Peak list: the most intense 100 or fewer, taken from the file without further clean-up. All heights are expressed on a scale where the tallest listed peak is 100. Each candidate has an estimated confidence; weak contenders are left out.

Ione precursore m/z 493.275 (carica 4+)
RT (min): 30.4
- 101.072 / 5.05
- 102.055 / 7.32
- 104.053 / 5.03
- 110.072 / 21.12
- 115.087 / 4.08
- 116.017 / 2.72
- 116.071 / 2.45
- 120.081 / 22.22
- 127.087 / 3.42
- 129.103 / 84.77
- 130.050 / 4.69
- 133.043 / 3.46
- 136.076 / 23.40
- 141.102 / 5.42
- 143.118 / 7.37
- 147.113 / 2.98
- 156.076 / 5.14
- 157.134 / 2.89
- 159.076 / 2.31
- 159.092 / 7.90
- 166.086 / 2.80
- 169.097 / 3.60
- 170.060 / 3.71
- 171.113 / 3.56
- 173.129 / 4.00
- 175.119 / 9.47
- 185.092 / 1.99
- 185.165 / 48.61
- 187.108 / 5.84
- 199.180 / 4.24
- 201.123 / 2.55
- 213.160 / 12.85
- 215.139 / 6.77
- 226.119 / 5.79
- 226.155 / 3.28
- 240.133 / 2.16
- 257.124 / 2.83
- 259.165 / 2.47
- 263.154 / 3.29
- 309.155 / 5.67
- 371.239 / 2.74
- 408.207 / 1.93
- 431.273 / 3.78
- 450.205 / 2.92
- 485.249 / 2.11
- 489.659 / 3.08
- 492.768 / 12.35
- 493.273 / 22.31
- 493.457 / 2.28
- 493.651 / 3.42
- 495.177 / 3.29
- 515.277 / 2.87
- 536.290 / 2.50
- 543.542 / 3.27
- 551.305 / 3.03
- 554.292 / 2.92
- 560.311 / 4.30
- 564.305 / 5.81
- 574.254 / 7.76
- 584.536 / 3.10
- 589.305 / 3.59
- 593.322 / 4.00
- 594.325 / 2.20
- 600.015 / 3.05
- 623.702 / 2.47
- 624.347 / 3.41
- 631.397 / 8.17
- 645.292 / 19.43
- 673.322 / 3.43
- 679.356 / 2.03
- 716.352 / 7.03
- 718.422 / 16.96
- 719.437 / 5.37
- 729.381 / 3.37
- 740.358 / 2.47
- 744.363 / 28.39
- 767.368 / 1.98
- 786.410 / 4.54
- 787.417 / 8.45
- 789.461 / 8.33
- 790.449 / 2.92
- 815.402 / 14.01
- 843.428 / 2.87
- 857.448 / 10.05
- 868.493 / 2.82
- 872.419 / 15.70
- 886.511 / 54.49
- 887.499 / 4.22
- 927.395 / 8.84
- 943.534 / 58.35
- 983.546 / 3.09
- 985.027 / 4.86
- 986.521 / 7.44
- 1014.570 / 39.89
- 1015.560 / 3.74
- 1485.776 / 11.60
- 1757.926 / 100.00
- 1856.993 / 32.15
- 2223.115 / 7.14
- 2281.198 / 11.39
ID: LVAGRSSDAVAGPASSLKQR
Reliability: 0.99
Alternative assignments: nothing close
Share of listed intensity explained: 47%
Bonds covered: 11 of 19
Protein match: Collagen alpha-3(VI) chain (Col6a3, E9PWQ3)
Residues: 946-965
What each peak is: 101.07 -> immonium Q, 141.10 -> internal PA-CO, 143.12 -> internal VA-CO, 159.08 -> internal AS, 169.10 -> internal PA, 171.11 -> internal VA, 173.13 -> internal SL-CO, 175.12 -> y(1), 185.17 -> a(2), 201.12 -> internal SL, 213.16 -> b(2), 226.12 -> internal AGP, 431.27 -> y(3), 493.27 -> parent++++, 718.42 -> y(6), 786.41 -> b(8), 789.46 -> y(7), 857.45 -> b(9), 868.49 -> y(8)-H2O, 886.51 -> y(8), 943.53 -> y(9), 1014.57 -> y(10), 1757.93 -> y(18), 1856.99 -> y(19)

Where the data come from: Organism of origin: Mus musculus. The sample: extract: 80% acetonitrile supernatant, HLB solid phase extraction, reduced and alkylated peptides. Undigested sample; no protease applied. Tandem mass spectra were obtained on Q Exactive.